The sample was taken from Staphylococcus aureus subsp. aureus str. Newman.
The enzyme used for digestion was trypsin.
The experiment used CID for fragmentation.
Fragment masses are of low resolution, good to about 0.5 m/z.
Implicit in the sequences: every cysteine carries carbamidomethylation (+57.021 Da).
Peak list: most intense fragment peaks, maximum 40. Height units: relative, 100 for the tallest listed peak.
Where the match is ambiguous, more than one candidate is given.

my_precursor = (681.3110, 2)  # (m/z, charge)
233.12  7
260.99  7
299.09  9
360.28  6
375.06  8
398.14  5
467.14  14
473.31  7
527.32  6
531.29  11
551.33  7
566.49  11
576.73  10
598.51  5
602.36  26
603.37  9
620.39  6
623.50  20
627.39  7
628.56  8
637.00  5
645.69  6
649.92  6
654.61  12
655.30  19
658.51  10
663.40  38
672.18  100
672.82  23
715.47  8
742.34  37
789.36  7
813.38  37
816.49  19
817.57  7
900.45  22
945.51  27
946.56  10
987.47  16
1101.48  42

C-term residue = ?
Arginine, i.e. R.

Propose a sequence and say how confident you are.
FINSSASGMYER 99%

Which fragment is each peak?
{"467.14": "y3+", "655.30": "y5+", "742.34": "y6+", "813.38": "y7+", "900.45": "y8+", "987.47": "y9+", "1101.48": "y10+", "551.33": "y10++", "620.39": "b6+", "398.14": "y7-H2O++", "531.29": "b5-H2O+", "602.36": "b6-H2O+", "233.12": "a2+", "672.18": "prec-H2O++", "603.37": "b6-H2O+ iso1"}

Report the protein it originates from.
SAP domain protein (NWMN_2053, A0A0H3KI24), residues 240 to 251.